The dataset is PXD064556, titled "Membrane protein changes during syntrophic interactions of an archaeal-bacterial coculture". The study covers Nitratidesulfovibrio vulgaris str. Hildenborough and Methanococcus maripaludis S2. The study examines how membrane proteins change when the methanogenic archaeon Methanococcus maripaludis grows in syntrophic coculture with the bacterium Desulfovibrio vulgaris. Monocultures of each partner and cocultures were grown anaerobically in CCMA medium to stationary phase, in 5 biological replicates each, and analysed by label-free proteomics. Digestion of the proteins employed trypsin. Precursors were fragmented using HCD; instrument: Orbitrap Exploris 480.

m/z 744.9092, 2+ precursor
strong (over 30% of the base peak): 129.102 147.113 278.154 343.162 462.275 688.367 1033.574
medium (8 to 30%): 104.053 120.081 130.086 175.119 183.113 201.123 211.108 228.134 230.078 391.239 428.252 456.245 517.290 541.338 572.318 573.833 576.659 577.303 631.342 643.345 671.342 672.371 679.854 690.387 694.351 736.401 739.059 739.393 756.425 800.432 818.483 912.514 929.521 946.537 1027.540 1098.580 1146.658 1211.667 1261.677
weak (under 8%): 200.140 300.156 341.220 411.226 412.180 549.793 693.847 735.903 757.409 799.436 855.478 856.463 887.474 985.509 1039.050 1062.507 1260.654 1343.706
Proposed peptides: {"INDLSQKLDALMK": 0.99}
Mods: none | Monoisotopic mass: 1487.8018 Da | Error: +1.4 ppm | Bonds covered: 12 of 12 | Residues the ladder does not order: none
Matched peaks: y(1) at 147.113 | y(2) at 278.154 | y(3) at 391.239 | y(4) at 462.275 | y(5) at 577.303 | y(6) at 690.387 | y(7) at 818.483 | y(8) at 946.537 | y(9) at 1033.574 | y(9)^2 at 517.290 | y(10) at 1146.658 | y(10)^2 at 573.833 | y(11) at 1261.677 | y(11)^2 at 631.342 | y(12)^2 at 688.367 | b(2) at 228.134 | b(3) at 343.162 | b(4) at 456.245 | b(6) at 671.342 | b(7) at 799.436 | b(8) at 912.514 | b(9) at 1027.540 | b(10) at 1098.580 | b(10)^2 at 549.793 | b(11) at 1211.667 | y(1)-H2O at 129.102 | y(1)-NH3 at 130.086 | y(6)-H2O at 672.371 | y(8)-NH3 at 929.521 | y(12)-NH3^2 at 679.854 | b(2)-NH3 at 211.108 | a(2) at 200.140 | a(4) at 428.252 | a(6) at 643.345 | precursor-H2O^2 at 735.903 | precursor-NH3^2 at 736.401 | internal-LS-H2O at 183.113 | internal-LS at 201.123 | internal-ND at 230.078 | internal-LDA at 300.156 | imm M at 104.053